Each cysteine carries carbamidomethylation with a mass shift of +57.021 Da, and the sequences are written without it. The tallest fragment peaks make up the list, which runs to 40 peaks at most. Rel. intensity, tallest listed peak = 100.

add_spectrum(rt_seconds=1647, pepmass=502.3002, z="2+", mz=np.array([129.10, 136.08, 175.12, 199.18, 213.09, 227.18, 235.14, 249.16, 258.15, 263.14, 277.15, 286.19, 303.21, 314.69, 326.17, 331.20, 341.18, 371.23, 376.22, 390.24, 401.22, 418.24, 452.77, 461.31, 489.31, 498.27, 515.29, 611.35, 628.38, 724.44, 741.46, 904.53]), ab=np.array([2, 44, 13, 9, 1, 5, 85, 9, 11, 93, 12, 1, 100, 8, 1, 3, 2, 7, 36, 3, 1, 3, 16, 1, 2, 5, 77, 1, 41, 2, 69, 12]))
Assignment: VYLLPDKR (99%)
Modifications: none | Matched intensity: 99% | Backbone bonds with an ion: 7 of 7 | Stretches of unproven order: none
Ion assignments: 175.12 y1, 303.21 y2, 418.24 y3, 515.29 y4, 258.15 y4^2+, 628.38 y5, 314.69 y5^2+, 741.46 y6, 371.23 y6^2+, 904.53 y7, 452.77 y7^2+, 263.14 b2, 376.22 b3, 489.31 b4, 286.19 y2-NH3, 401.22 y3-NH3, 498.27 y4-NH3, 611.35 y5-NH3, 724.44 y6-NH3, 235.14 a2, 461.31 a4, 199.18 int LL-CO, 213.09 int PD, 227.18 int LL, 249.16 int YL-CO, 277.15 int YL, 326.17 int LPD, 341.18 int PDK, 390.24 int YLL, 136.08 imm(Y)

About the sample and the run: Sample conditions: run type: standard. Fragmentation mode: HCD. Sample: chemically synthesised peptides.